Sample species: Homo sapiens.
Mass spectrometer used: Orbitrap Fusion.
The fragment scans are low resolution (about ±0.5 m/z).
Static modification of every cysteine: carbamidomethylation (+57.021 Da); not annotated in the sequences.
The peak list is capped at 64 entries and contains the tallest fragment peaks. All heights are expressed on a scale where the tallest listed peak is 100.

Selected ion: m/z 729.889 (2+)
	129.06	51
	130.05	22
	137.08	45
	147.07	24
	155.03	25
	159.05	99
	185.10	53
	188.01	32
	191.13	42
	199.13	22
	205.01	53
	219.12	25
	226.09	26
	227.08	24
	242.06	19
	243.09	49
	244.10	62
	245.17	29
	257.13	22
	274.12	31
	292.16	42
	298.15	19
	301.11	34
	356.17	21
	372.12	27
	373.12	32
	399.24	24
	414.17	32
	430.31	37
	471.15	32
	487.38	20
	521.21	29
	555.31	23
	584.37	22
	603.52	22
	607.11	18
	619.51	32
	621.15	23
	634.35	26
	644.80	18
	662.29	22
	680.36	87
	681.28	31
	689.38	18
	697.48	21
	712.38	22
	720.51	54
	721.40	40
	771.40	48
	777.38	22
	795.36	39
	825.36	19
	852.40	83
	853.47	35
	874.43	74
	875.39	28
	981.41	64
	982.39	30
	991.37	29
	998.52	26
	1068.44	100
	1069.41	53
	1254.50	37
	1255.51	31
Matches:
* AFNQNIHLTQHK[Label:13C(6)15N(2)] (prob. 99%)
Modifications: a heavy SILAC label on K12 | Calculated mass: 1457.7619 Da | Share of listed intensity explained: 18% | Protein match: Zinc finger protein 184 (ZNF184, Q99676) | Position in protein: 594-605
Ion assignments: 155.03 y1; 292.16 y2; 521.21 y4; 634.35 y5; 771.40 y6; 998.52 y8; 621.15 y10^2; 219.12 b2; 825.36 b7; 584.37 b10^2; 137.08 y1-18; 274.12 y2-18; 191.13 a2